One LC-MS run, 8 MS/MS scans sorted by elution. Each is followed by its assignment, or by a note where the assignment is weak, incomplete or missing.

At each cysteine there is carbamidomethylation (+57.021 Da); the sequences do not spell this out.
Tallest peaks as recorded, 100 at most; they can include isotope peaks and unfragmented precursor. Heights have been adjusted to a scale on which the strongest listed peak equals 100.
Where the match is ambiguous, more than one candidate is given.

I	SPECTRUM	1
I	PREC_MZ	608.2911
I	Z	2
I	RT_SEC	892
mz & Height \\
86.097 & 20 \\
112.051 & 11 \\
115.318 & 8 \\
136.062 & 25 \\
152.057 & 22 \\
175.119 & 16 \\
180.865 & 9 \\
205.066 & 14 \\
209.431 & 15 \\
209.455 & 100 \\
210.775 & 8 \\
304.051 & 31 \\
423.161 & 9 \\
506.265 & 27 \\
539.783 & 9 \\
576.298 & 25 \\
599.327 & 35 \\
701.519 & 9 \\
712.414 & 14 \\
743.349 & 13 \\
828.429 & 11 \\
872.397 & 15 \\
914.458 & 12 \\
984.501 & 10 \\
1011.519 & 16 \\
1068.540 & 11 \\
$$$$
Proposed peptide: M(ox)GPSDISTHVR
P(correct): 99%
Calculated mass: 1214.5714 Da
Measured neutral mass: 1214.568 Da
Annotated peaks:
m/z 86.097: imm. L/I
m/z 175.119: y1
m/z 205.066: b2
m/z 506.265: y9^2+
m/z 599.327: y5
m/z 712.414: y6
m/z 914.458: y8
m/z 1011.519: y9
m/z 1068.540: y10

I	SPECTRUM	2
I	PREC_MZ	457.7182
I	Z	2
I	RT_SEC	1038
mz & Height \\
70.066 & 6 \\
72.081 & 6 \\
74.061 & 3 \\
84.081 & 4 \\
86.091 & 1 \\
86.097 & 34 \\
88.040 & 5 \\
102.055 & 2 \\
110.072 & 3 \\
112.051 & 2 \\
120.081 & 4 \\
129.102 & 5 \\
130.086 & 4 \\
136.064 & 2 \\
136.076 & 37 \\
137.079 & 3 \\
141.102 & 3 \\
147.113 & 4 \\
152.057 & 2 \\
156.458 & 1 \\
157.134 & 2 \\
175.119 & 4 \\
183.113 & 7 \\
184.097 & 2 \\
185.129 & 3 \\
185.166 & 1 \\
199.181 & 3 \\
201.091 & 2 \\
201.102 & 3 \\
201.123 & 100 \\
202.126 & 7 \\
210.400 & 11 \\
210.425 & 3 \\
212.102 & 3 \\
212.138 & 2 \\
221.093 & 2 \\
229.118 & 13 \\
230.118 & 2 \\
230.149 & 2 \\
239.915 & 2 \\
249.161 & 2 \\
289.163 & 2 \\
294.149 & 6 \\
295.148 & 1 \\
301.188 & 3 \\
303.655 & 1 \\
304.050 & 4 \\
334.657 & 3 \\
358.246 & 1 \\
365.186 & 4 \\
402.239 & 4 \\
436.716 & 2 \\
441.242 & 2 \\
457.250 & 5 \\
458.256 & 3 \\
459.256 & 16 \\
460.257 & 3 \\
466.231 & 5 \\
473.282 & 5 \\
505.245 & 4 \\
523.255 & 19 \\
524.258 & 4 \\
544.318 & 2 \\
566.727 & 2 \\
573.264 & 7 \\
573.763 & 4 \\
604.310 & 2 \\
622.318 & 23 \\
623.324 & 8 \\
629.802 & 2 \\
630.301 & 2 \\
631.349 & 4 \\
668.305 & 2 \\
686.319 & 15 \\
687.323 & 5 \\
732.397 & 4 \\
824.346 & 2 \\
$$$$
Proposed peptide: DLYGTAM(ox)K
P(correct): 99%
Calculated mass: 913.4215 Da
Measured neutral mass: 913.422 Da
Annotated peaks:
m/z 74.061: imm. T
m/z 84.081: imm. K-17
m/z 86.097: imm. L/I
m/z 88.040: a1
m/z 129.102: y1-18
m/z 130.086: y1-17
m/z 136.076: imm. Y
m/z 137.079: imm. Y iso1
m/z 147.113: y1
m/z 201.123: a2
m/z 202.126: a2 iso1
m/z 221.093: int(YG)
m/z 229.118: b2
m/z 230.149: y2-64
m/z 294.149: y2
m/z 301.188: y3-64
m/z 334.657: y6-18^2+
m/z 365.186: y3
m/z 459.256: y5-64
m/z 460.257: y5-64 iso1
m/z 466.231: y4
m/z 505.245: y5-18
m/z 523.255: y5
m/z 524.258: y5 iso1
m/z 622.318: y6-64
m/z 623.324: y6-64 iso1
m/z 668.305: y6-18
m/z 686.319: y6
m/z 687.323: y6 iso1

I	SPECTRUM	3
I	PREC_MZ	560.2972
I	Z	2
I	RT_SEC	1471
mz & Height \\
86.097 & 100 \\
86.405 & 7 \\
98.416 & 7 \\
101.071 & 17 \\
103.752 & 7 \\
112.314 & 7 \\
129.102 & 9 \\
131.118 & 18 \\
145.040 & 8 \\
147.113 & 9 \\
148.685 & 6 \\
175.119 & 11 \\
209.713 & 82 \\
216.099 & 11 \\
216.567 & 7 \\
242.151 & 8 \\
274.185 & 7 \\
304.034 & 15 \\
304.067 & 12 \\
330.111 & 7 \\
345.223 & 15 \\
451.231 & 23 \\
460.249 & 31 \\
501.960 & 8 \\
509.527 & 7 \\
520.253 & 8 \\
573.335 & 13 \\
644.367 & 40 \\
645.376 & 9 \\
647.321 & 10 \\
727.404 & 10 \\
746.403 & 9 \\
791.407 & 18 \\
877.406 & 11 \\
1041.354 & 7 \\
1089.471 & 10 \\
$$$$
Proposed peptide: ISQM(ox)AIDAVR
P(correct): 99%
Calculated mass: 1118.5754 Da
Measured neutral mass: 1118.580 Da
Annotated peaks:
m/z 86.097: imm. L/I
m/z 101.071: imm. Q
m/z 175.119: y1
m/z 216.099: int(SQ)
m/z 274.185: y2
m/z 345.223: y3
m/z 451.231: y8-18^2+
m/z 460.249: y4
m/z 573.335: y5
m/z 644.367: y6
m/z 645.376: y6 iso1
m/z 727.404: y7-64
m/z 791.407: y7

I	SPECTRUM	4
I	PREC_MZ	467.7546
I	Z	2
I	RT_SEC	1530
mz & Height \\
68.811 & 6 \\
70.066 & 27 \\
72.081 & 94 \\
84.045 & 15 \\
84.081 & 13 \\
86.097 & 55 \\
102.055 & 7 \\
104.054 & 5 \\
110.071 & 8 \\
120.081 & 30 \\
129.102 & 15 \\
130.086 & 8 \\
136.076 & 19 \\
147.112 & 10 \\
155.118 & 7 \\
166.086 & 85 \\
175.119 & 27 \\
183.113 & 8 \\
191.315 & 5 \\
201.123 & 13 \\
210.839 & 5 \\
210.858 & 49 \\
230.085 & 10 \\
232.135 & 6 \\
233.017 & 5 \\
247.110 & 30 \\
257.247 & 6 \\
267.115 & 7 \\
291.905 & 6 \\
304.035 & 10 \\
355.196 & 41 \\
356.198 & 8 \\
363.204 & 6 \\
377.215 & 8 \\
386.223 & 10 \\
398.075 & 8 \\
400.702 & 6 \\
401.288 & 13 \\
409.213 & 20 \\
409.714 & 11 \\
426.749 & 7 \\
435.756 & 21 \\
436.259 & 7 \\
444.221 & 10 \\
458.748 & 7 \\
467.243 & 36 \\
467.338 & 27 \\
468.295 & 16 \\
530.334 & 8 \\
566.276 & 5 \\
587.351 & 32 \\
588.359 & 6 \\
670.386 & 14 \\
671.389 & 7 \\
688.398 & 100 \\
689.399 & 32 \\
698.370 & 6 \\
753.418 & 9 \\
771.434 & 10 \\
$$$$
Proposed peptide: VM(ox)TGELLR
P(correct): 99%
Calculated mass: 933.4954 Da
Measured neutral mass: 933.495 Da
Annotated peaks:
m/z 72.081: imm. V
m/z 84.045: imm. E-18
m/z 86.097: imm. L/I
m/z 102.055: imm. E
m/z 104.054: imm. M
m/z 175.119: y1
m/z 183.113: b2-64
m/z 247.110: b2
m/z 401.288: y3
m/z 409.213: y7-18^2+
m/z 409.714: y7-18^2+ iso1
m/z 435.756: precursor-64^2+
m/z 436.259: precursor-64^2+ iso1
m/z 458.748: precursor-18^2+
m/z 530.334: y4
m/z 587.351: y5
m/z 588.359: y5 iso1
m/z 670.386: y6-18
m/z 671.389: y6-18 iso1
m/z 688.398: y6
m/z 689.399: y6 iso1
m/z 771.434: y7-64

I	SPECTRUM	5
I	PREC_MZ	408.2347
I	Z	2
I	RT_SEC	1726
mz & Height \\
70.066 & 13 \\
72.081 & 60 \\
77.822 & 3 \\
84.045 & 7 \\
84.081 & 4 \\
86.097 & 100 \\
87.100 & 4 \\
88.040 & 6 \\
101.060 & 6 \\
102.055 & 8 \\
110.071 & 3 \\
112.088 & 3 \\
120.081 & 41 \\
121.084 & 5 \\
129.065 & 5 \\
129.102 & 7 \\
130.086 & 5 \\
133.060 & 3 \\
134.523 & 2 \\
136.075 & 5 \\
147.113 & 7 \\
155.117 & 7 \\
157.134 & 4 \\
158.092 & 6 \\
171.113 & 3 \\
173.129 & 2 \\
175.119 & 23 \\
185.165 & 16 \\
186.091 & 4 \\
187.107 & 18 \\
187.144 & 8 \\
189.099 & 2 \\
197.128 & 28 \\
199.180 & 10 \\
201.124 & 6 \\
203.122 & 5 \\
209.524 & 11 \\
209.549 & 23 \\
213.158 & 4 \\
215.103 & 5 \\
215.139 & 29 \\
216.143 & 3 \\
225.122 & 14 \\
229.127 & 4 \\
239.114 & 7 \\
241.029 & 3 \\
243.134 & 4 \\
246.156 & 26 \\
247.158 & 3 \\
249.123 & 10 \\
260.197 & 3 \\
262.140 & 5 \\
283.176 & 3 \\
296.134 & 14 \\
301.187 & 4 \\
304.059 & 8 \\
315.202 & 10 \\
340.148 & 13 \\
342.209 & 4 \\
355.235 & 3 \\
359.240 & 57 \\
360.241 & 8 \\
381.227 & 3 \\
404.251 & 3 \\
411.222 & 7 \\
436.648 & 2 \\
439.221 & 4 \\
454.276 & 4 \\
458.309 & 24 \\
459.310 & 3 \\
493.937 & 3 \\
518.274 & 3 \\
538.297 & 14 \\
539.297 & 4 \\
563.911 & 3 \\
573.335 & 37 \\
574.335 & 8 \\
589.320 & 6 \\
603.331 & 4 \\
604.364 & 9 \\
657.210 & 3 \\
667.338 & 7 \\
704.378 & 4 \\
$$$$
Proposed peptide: ELDVIAR
P(correct): 99%
Calculated mass: 814.4549 Da
Measured neutral mass: 814.455 Da
Annotated peaks:
m/z 72.081: imm. V
m/z 84.045: imm. E-18
m/z 86.097: imm. L/I
m/z 87.100: imm. L/I iso1
m/z 88.040: imm. D
m/z 102.055: a1
m/z 112.088: imm. R-17
m/z 158.092: y1-17
m/z 175.119: y1
m/z 185.165: int(VI-28)
m/z 187.107: int(DV-28)
m/z 213.158: int(VI)
m/z 215.103: int(DV)
m/z 215.139: a2
m/z 216.143: a2 iso1
m/z 225.122: b2-18
m/z 229.127: y2-17
m/z 243.134: b2
m/z 246.156: y2
m/z 247.158: y2 iso1
m/z 340.148: b3-18
m/z 359.240: y3
m/z 360.241: y3 iso1
m/z 439.221: b4-18
m/z 458.309: y4
m/z 459.310: y4 iso1
m/z 573.335: y5
m/z 574.335: y5 iso1

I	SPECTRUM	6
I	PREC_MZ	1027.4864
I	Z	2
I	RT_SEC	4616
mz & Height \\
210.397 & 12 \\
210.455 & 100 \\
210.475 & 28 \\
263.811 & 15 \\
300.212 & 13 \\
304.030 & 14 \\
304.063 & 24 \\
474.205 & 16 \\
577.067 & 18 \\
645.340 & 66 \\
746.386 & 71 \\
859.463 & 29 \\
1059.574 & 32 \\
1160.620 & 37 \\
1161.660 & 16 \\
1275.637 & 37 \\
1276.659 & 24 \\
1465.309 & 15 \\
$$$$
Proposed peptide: GAGAGGM(ox)NFDTSLITPEMLR
P(correct): 90%
Calculated mass: 2052.9609 Da
Measured neutral mass: 2052.958 Da
Annotated peaks:
m/z 645.340: y5
m/z 746.386: y6
m/z 859.463: y7
m/z 1059.574: y9
m/z 1160.620: y10
m/z 1275.637: y11

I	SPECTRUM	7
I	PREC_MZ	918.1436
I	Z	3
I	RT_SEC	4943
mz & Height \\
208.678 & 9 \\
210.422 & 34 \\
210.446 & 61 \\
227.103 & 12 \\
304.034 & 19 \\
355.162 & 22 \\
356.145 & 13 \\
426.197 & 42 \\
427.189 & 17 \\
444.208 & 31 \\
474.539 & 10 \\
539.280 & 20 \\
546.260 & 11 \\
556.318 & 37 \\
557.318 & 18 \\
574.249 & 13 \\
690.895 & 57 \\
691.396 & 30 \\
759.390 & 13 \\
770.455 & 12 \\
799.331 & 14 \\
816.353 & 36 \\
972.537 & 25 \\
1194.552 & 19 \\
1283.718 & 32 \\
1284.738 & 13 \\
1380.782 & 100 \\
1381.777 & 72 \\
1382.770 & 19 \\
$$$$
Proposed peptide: SVDAAIPEEAFNQPPTLTTTLPNGIR
P(correct): 60%
Measured neutral mass: 2751.409 Da
Annotated peaks:
m/z 227.103: int(PE)
m/z 355.162: b4-18
m/z 356.145: int(PEE)
m/z 426.197: b5-18
m/z 444.208: b5
m/z 539.280: b6-18
m/z 556.318: y5
m/z 557.318: y5 iso1
m/z 574.249: int(PEEAF)
m/z 690.895: y13^2+
m/z 691.396: y13^2+ iso1
m/z 770.455: y7
m/z 972.537: y9
m/z 1283.718: y12
m/z 1380.782: y13
m/z 1381.777: y13 iso1
m/z 1382.770: y13 iso2

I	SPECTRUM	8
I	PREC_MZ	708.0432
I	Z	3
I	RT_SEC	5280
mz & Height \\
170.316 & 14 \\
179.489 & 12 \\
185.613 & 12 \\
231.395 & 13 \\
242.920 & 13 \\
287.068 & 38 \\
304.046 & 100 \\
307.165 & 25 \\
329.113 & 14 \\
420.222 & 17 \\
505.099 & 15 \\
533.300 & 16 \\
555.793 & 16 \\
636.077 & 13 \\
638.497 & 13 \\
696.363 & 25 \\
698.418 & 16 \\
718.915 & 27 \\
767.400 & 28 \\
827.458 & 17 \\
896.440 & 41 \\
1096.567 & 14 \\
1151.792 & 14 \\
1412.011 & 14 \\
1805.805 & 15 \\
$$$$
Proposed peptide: LRDVLTEAQTVEAYLSSAR
P(correct): 90%
Calculated mass: 2121.1066 Da
Measured neutral mass: 2121.108 Da
Annotated peaks:
m/z 420.222: y4
m/z 533.300: y5
m/z 555.793: b10-17^2+
m/z 696.363: y6
m/z 698.418: b6
m/z 767.400: y7
m/z 827.458: b7
m/z 896.440: y8
m/z 1096.567: y10

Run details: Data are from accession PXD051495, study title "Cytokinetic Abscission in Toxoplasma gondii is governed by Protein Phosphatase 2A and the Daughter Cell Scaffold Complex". The sample analysed here came from Toxoplasma gondii. The study characterizes a predicted protein phosphatase 2A complex (PP2A-2) and Daughter Cell Scaffold proteins needed for cytokinetic abscission in Toxoplasma gondii tachyzoites. Co-immunoprecipitation of epitope-tagged PP2A-A2 (myc) and PP2A-C2 (Ty) from conditional knockdown strains, with the parental DiCre strain as control, was analysed by mass spectrometry to find interacting partners, in one biological replicate; the soluble input fraction was also analysed. Proteins were cut into peptides with trypsin. Instrument used: Q Exactive HF.